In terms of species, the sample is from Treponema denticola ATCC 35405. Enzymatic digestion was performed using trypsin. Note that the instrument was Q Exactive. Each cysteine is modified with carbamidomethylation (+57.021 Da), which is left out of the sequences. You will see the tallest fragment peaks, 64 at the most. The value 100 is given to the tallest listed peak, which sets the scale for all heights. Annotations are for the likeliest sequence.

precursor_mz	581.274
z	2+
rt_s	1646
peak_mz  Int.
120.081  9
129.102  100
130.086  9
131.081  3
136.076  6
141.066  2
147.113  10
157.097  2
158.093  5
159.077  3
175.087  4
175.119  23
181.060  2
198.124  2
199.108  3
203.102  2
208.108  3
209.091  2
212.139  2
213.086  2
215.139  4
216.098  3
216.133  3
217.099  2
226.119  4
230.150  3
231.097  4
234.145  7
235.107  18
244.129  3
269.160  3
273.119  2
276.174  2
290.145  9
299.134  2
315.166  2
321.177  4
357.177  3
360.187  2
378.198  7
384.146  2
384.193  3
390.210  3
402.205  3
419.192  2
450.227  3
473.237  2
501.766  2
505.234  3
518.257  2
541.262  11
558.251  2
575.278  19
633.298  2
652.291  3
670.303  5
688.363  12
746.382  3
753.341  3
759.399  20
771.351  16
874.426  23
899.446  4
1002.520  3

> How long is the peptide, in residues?
Residue count: 10.

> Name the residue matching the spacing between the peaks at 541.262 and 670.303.
gap=129.041; residue=glutamate (E); residue mass=129.043

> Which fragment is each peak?
120.081 (imm. F), 129.102 (y1-H2O), 130.086 (y1-NH3), 136.076 (imm. Y), 147.113 (y1), 216.133 (y2-H2O), 234.145 (y2), 235.107 (a2), 321.177 (y3), 360.187 (y4-H2O), 378.198 (y4), 450.227 (y8²⁺), 541.262 (y5), 652.291 (y6-H2O), 670.303 (y6), 753.341 (y7-H2O), 771.351 (y7), 899.446 (y8)

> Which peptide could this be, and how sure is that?
DFKTEYGSSK (99%)
Probable second peptide in the scan: GTKDALGVEDR, charge 2, m/z 580.80; its peaks: 159.077 (b2), 175.119 (y1), 290.145 (y2), 473.237 (b5), 518.257 (y4), 575.278 (y5), 688.363 (y6), 759.399 (y7), 874.426 (y8), 1002.520 (y9)